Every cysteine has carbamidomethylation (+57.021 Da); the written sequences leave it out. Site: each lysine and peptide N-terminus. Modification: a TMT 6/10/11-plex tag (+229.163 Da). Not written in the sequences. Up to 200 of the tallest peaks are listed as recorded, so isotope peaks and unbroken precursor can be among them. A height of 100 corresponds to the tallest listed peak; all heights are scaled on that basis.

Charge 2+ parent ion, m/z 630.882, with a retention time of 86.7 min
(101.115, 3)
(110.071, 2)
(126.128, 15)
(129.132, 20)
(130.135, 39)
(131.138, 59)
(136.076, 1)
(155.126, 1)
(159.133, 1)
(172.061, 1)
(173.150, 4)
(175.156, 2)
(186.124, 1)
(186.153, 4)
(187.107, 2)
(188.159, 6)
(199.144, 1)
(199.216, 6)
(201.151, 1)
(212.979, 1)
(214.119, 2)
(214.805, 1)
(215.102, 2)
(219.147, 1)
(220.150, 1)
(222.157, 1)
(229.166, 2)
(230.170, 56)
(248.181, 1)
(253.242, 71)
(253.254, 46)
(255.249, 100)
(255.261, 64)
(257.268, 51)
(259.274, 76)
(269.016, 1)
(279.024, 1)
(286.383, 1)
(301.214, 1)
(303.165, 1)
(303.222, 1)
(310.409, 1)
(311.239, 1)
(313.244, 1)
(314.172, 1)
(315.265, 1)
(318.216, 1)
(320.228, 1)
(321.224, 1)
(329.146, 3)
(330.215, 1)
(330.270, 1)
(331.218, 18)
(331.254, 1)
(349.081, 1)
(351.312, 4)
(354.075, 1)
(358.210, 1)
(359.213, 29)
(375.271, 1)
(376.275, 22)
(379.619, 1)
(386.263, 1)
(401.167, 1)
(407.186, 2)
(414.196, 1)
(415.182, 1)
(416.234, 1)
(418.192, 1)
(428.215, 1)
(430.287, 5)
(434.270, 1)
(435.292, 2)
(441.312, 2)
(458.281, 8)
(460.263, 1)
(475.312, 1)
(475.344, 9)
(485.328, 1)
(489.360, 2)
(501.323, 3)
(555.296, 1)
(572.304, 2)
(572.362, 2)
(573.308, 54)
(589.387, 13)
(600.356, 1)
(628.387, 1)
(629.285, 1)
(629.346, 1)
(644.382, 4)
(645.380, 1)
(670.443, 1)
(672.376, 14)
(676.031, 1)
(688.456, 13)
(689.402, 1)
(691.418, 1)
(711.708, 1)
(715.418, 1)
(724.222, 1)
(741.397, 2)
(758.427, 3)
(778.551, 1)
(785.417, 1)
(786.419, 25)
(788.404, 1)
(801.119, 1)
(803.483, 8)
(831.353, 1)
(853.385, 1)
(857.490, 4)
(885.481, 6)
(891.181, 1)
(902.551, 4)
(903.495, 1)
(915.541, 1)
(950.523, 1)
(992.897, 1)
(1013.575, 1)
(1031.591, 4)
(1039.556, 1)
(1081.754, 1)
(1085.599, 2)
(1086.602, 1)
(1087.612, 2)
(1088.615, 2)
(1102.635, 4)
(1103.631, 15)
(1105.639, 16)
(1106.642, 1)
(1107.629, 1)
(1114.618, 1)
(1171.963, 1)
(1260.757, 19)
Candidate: EVDVNVK
Estimated confidence: firm
Formula: C50[13C]8H99N11[15N]2O17
Theoretical neutral mass: 1259.7491 Da
Backbone bonds with an ion: 6 of 6
Protein: Succinate--CoA ligase [ADP-forming] subunit beta, mitochondrial (MGAL_10B061959, A0A8B6DSZ3)
Location: 472-478
Organism: Mytilus galloprovincialis
Stretches of unproven order: none
Annotated peaks: 126.128 [tag reporter] | 129.132 [tag reporter] | 130.135 [tag reporter] | 131.138 [tag reporter] | 230.170 [cleaved tag] | 314.172 [int VDV] | 329.146 [int DVN] | 331.218 [a1] | 359.213 [b1] | 376.275 [y1] | 428.215 [int VDVN] | 430.287 [a2] | 458.281 [b2] | 475.344 [y2] | 555.296 [b3-H2O] | 572.362 [y3-NH3] | 573.308 [b3] | 589.387 [y3] | 644.382 [a4] | 645.380 [a4 M+1] | 670.443 [y4-H2O] | 672.376 [b4] | 688.456 [y4] | 758.427 [a5] | 786.419 [b5] | 803.483 [y5] | 857.490 [a6] | 885.481 [b6] | 902.551 [y6] | 1260.757 [parent]

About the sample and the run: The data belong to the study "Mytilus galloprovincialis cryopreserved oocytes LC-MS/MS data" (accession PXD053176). The biological source of the sample is Mytilus galloprovincialis. Recorded for this sample: material: oocytes; multiplexed conditions: seawater control, DMSO 1.5 M, ethylene glycol 1.5 M, each cryoprotectant with flash freezing or monitored slow freezing; fraction: 3. Cleaved with trypsin. MS used: LTQ Orbitrap Elite.